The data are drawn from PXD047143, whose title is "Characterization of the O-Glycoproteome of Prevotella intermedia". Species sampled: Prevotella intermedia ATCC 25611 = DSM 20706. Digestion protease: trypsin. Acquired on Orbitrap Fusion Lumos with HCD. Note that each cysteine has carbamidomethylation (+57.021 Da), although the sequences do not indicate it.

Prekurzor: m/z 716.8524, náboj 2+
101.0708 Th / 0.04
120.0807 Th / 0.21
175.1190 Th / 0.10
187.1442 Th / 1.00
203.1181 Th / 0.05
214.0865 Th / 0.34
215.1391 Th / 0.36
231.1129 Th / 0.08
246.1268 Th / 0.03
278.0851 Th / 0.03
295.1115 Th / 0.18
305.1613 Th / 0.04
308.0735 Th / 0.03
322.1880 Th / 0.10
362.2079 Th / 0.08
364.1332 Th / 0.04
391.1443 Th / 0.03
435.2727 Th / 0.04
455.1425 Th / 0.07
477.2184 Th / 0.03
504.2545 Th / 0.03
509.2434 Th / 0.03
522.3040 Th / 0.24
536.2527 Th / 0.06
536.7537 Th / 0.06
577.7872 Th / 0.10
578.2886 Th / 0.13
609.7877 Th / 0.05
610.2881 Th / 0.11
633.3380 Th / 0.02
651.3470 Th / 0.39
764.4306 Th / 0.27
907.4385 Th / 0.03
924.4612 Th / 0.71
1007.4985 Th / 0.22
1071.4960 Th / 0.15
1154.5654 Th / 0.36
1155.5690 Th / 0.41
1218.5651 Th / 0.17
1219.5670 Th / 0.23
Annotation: [(120.08, "imm. F"), (175.12, "y1"), (187.14, "a2"), (215.14, "b2"), (295.11, "internal-FM[Oxidation]"), (305.16, "y2-NH3"), (308.07, "internal-M[Oxidation]C"), (322.19, "y2"), (362.21, "b3"), (435.27, "y3"), (455.14, "internal-FM[Oxidation]C"), (504.25, "y8-CH4SO^2"), (509.24, "b4"), (522.30, "y4"), (536.25, "y8^2"), (536.75, "y8^2 M+1"), (577.79, "y9-CH4SO^2"), (578.29, "y9-CH4SO^2 M+1"), (609.79, "y9^2"), (633.34, "y5-H2O"), (651.35, "y5"), (764.43, "y6"), (907.44, "y7-NH3"), (924.46, "y7"), (1007.50, "y8-CH4SO"), (1071.50, "y8"), (1154.57, "y9-CH4SO"), (1155.57, "y9-CH4SO M+1"), (1218.57, "y9"), (1219.57, "y9 M+1")]
Proposed peptides:
  TIFM[Oxidation]CIESLFR (prob. 99%)
Modifications: oxidation on M4 | Monoisotopic mass: 1431.6890 Da | Precursor neutral mass: 1431.690 Da | Residues the ladder does not order: T1-I2